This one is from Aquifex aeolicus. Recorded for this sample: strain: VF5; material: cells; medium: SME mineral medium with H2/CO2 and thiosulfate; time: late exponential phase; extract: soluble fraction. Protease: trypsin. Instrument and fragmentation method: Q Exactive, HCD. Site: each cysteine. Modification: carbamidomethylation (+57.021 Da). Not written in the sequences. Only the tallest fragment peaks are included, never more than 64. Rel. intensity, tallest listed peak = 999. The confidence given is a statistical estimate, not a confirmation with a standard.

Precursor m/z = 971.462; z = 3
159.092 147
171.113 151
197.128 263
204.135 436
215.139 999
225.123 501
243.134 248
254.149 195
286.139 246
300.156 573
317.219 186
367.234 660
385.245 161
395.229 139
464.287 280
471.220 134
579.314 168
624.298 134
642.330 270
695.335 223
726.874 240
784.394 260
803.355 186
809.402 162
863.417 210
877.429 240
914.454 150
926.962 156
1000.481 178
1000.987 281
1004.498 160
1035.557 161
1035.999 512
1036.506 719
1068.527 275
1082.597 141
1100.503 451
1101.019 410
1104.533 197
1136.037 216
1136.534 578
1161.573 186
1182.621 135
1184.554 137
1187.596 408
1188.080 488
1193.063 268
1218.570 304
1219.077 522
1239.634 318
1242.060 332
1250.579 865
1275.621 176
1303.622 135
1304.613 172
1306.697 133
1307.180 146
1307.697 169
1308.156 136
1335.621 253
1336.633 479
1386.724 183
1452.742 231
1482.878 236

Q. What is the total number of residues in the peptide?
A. 25 residues long.

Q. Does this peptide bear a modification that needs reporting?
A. Yes. To report: oxidation on M10.

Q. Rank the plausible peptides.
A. ELGIDNAEAM(ox)VWDLRNPYTEDFLGK
Assignment confidence: 99%

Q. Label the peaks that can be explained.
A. {"159.092": "immonium W", "171.113": "internal LG", "204.135": "y2", "215.139": "a2", "225.123": "b2-H2O", "243.134": "b2", "286.139": "internal GID", "300.156": "b3", "317.219": "y3", "395.229": "b4-H2O", "464.287": "y4", "579.314": "y5", "624.298": "b6-H2O", "695.335": "b7-H2O", "726.874": "y12^2", "784.394": "y13^2", "809.402": "y7", "877.429": "y14^2", "926.962": "y15^2", "1000.481": "y16^2", "1000.987": "y16^2 isotope", "1035.999": "y17^2", "1036.506": "y17^2 isotope", "1136.037": "y19^2", "1184.554": "y20-NH3^2", "1193.063": "y20^2", "1218.570": "y21-CH4SO^2", "1219.077": "y21-CH4SO^2 isotope", "1242.060": "y21-NH3^2", "1250.579": "y21^2", "1303.622": "y23-CH4SO^2", "1335.621": "y23^2", "1452.742": "y12"}

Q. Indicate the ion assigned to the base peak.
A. It is a2 at m/z 215.139: the first 2 residues (EL), charge 1+, minus CO.

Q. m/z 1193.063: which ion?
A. The annotation at m/z 1193.063 is y20^2, which stands for the last 20 residues (NAEAMVWDLRNPYTEDFLGK), charge 2+.